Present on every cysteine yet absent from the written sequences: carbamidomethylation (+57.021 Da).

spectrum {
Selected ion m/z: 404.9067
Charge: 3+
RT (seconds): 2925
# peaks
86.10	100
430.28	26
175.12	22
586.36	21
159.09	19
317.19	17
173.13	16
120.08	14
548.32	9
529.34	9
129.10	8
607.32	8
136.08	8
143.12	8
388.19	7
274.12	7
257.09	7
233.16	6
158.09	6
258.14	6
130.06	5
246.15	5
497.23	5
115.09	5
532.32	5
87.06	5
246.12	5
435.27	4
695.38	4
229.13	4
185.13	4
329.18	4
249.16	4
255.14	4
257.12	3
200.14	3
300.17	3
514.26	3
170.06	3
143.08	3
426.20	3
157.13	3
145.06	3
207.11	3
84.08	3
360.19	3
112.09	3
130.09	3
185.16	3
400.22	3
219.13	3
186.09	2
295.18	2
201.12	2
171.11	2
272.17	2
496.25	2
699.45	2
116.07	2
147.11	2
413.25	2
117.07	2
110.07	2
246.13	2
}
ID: SGLAANIGVLAAR
Match confidence: confident
Runners-up: none in contention
Modified residues: none
Calculated mass: 1211.6986 Da
Share of listed intensity explained: 61%
Bond coverage: 11 of 12
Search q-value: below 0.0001
Observed mass: 1211.698 Da
Residues the ladder does not order: S1-G2
Marked peaks:
| m/z | ion |
|---|---|
| 86.10 | imm. L/I |
| 87.06 | imm. N |
| 112.09 | imm. R-NH3 |
| 115.09 | internal AA-CO |
| 117.07 | a(2) |
| 143.08 | internal AA |
| 143.12 | internal GL-CO |
| 145.06 | b(2) |
| 157.13 | internal LA-CO |
| 158.09 | y(1)-NH3 |
| 171.11 | internal GL |
| 175.12 | y(1) |
| 185.13 | internal LA |
| 186.09 | internal AN |
| 229.13 | y(2)-NH3 |
| 246.15 | y(2) |
| 257.12 | internal AAN |
| 258.14 | b(3) |
| 300.17 | y(3)-NH3 |
| 317.19 | y(3) |
| 329.18 | b(4) |
| 400.22 | b(5) |
| 413.25 | y(4)-NH3 |
| 430.28 | y(4) |
| 496.25 | b(6)-H2O |
| 497.23 | b(6)-NH3 |
| 514.26 | b(6) |
| 529.34 | y(5) |
| 586.36 | y(6) |
| 699.45 | y(7) |

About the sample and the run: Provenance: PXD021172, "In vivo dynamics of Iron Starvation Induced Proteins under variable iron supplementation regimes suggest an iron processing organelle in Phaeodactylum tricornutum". The sample was taken from Phaeodactylum tricornutum. Cleavage enzyme: trypsin. Spectrometer: Q Exactive Plus.